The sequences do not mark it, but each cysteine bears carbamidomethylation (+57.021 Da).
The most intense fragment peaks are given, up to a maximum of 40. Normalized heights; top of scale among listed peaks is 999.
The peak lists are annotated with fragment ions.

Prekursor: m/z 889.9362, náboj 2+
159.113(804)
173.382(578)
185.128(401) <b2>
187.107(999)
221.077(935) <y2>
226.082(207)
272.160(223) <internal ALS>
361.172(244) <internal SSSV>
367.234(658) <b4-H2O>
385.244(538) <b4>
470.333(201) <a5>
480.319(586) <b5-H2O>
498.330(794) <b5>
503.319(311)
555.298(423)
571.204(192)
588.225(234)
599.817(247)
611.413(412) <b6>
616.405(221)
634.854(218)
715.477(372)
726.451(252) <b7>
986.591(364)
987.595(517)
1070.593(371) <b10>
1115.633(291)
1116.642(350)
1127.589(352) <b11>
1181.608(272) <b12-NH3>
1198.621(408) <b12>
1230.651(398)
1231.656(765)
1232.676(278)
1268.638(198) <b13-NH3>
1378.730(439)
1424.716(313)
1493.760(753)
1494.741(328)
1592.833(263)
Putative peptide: LALSLIDENTGASSSVSD
Confidence: 0.99
Also possible: none close
PTMs: none; Formula: C73H123N19O32; Calculated monoisotopic mass: 1777.8582 Da; Error: -0.2 ppm; Bond coverage: 9 of 17; Taxon: Ferrimicrobium acidiphilum; Observed mass: 1777.858 Da; Specificity: one end was not made by the enzyme

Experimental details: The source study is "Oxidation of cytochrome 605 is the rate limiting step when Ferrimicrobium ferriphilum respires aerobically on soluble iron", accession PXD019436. This sample is of Ferrimicrobium acidiphilum DSM 19497 origin. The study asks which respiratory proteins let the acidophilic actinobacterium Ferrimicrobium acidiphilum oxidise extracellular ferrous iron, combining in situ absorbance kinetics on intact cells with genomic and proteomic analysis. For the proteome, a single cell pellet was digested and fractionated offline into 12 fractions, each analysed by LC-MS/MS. Conditions of this sample: strain: DSM 19497; material: cells. The digest was prepared with trypsin. Run on Orbitrap Fusion, fragmented with HCD.